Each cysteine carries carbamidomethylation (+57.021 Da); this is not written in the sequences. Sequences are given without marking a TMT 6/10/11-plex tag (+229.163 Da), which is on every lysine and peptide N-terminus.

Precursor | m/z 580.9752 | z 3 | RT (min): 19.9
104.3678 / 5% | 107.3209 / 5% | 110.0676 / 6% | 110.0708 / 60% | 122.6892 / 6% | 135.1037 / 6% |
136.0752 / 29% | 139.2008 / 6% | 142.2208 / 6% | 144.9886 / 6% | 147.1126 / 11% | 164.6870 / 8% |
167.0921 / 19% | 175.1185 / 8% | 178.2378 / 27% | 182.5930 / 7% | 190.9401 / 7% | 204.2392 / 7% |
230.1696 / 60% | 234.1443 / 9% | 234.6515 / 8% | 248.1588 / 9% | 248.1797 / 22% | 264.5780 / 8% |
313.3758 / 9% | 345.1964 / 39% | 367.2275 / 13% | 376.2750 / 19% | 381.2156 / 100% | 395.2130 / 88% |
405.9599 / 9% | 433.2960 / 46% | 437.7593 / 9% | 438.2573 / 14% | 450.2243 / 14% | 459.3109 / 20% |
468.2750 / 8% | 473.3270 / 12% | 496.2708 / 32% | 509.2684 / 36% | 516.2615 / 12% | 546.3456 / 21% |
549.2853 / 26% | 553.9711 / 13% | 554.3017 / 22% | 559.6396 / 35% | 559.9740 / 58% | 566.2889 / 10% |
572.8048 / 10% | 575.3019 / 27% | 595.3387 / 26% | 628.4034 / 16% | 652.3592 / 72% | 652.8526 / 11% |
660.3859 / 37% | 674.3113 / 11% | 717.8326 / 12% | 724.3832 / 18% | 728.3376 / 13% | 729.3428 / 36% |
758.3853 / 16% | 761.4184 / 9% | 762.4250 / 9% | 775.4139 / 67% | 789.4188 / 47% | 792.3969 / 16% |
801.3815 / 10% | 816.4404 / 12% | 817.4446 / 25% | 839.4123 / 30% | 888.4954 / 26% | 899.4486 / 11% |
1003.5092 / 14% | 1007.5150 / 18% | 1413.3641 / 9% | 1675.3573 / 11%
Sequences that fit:
1. HEVGHIDNSM(+15.99)K 0.99
Modifications: oxidation on M10 | Theoretical neutral mass: 1739.9030 Da | Cleavages seen: 9 of 10 | Source protein: Endoplasmic reticulum-Golgi intermediate compartment protein (ERGIC1, A0ABI7YZG3) | Residues whose order the peaks leave open: S9-M10
Assignments: 110.07: imm H | 230.17: tag ion | 367.23: b1 | 376.28: y1 | 395.21: b5++ | 459.31: y2-CH4SO | 468.28: a2 | 496.27: b2 | 509.27: b7++ | 546.35: y3-CH4SO | 559.64: precursor-CH4SO+++ | 559.97: precursor-CH4SO+++ iso1 | 566.29: b8++ | 575.30: precursor-NH3+++ | 595.34: b3 | 652.36: b4 | 660.39: y4-CH4SO | 674.31: b10-H2O++ | 724.38: y4 | 761.42: a5 | 775.41: y5-CH4SO | 789.42: b5 | 839.41: y5 | 888.50: y6-CH4SO

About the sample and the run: organism=Felis catus. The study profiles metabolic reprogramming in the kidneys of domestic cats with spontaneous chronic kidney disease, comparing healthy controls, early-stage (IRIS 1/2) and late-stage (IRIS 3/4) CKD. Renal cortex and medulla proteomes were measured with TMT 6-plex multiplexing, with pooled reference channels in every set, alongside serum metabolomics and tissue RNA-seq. The digest was prepared with trypsin. The experiment used Orbitrap Fusion Lumos as its mass spectrometer.